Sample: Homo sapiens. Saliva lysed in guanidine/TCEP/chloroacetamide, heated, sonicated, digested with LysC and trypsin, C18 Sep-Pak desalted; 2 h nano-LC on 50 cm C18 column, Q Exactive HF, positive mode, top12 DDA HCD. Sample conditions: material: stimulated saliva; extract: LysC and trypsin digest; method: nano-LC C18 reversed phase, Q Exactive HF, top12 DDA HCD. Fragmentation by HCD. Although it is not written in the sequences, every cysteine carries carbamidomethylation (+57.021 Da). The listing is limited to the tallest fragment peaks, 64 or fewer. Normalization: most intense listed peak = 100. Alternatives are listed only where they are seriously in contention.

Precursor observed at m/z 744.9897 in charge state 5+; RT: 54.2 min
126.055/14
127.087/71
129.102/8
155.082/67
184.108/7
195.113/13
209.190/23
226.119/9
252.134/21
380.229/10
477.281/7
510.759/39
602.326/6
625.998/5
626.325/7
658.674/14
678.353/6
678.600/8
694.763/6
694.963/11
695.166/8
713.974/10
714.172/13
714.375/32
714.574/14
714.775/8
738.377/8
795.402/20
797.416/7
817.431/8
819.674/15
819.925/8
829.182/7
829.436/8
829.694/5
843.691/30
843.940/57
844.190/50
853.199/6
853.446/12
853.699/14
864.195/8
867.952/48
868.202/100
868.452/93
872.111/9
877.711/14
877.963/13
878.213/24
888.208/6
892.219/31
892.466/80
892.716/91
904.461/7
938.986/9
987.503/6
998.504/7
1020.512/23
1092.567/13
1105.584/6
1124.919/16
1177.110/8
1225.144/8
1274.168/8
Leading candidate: GPPPPPGKPQGPPQQGGNRPQGPPPPGKPQGPPPQGDK via the M+1 peak
Assignment confidence: 50%
Alternatives: something else (50%)
Neutral mass: 3719.912 Da (M+1 peak)
Ion assignments: 738.38: y7, 795.40: y8, 1020.51: y10, 510.76: y10++, 797.42: y16++, 626.00: y19+++, 713.97: y36^5, 155.08: b2, 252.13: b3, 129.10: y1-H2O, 127.09: a2, 380.23: PPGK internal, 477.28: PPPGK internal, 714.17: y36^5 13C, 714.38: y36^5 13C2, 714.57: y36^5 13C3